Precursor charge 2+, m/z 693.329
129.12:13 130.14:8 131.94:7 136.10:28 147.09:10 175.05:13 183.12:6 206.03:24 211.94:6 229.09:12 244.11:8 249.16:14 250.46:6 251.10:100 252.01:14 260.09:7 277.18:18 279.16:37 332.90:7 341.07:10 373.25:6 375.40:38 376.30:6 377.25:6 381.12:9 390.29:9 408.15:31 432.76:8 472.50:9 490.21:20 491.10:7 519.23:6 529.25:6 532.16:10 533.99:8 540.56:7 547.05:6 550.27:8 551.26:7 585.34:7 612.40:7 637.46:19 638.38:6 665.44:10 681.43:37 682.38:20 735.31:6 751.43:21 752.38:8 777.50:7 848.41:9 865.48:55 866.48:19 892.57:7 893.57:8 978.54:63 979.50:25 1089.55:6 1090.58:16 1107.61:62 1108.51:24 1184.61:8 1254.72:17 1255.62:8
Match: MFELNNFDSIR (confidence 0.99)
Matched intensity: 60%
Backbone bonds with an ion: 9 of 10
Protein: DNA-directed RNA polymerase subunit beta' (rpoC, B8I5N3)
Taxon: Ruminiclostridium cellulolyticum
Residues the ladder does not order: S9-I10
Peak identities: 175.05 -> y1; 251.10 -> a2; 279.16 -> b2; 375.40 -> y3; 390.29 -> b3-H2O; 408.15 -> b3; 490.21 -> y4; 491.10 -> y4 isotope; 637.46 -> y5; 638.38 -> y5 isotope; 751.43 -> y6; 752.38 -> y6 isotope; 848.41 -> y7-NH3; 865.48 -> y7; 866.48 -> y7 isotope; 978.54 -> y8; 979.50 -> y8 isotope; 1089.55 -> y9-H2O; 1090.58 -> y9-NH3; 1107.61 -> y9; 1108.51 -> y9 isotope; 1254.72 -> y10; 1255.62 -> y10 isotope

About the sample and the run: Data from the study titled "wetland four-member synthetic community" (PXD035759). Recorded for this sample: organism: Ruminiclostridium cellulolyticum + Desulfovibrio vulgaris + Methanospirillum hungatei + Methanosaeta concilii; strain: H10 + Hildenborough + JF-1 + GP6; material: cells (quad-culture cell pellet); medium: modified VM medium with 10 g/L cellulose. The digest was prepared with trypsin. Note that the data were acquired on LTQ Orbitrap Elite with HCD fragmentation. Expect fragment mass errors of up to 0.5 m/z.